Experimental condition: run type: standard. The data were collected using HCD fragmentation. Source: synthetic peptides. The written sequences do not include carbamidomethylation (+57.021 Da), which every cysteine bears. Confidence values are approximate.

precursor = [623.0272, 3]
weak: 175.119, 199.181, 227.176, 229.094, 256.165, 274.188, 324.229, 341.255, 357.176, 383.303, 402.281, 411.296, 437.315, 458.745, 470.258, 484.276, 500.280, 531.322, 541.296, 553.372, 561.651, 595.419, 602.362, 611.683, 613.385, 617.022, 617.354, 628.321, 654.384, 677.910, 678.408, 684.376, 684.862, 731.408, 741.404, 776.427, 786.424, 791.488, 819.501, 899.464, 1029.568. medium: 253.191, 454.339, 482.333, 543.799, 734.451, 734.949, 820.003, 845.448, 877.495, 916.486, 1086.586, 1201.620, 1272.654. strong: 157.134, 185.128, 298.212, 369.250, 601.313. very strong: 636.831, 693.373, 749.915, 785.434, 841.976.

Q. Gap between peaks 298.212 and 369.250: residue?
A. The separation is 71.038, consistent with alanine (A) at residue mass 71.037.

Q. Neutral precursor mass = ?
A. (m/z − 1.00728) × 3 = 1866.060 Da.

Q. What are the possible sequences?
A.
#1 LAIALIADGLANEAEKVR, 0.99

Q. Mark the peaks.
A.
m/z 175.119: y1
m/z 274.188: y2
m/z 402.281: y3
m/z 531.322: y4
m/z 602.362: y5
m/z 731.408: y6
m/z 845.448: y7
m/z 916.486: y8
m/z 458.745: y8++
m/z 1029.568: y9
m/z 1086.586: y10
m/z 543.799: y10++
m/z 1201.620: y11
m/z 601.313: y11++
m/z 1272.654: y12
m/z 636.831: y12++
m/z 693.373: y13++
m/z 749.915: y14++
m/z 785.434: y15++
m/z 841.976: y16++
m/z 561.651: y16+++
m/z 877.495: y17++
m/z 185.128: b2
m/z 298.212: b3
m/z 369.250: b4
m/z 482.333: b5
m/z 595.419: b6
m/z 899.464: y8-NH3
m/z 628.321: y12-NH3++
m/z 684.862: y13-NH3++
m/z 741.404: y14-NH3++
m/z 776.427: y15-H2O++
m/z 157.134: a2
m/z 341.255: a4
m/z 454.339: a5
m/z 617.022: precursor-H2O+++
m/z 617.354: precursor-NH3+++
m/z 199.181: int LI-CO
m/z 227.176: int LI
m/z 256.165: int AIA
m/z 357.176: int IADG
m/z 411.296: int IALI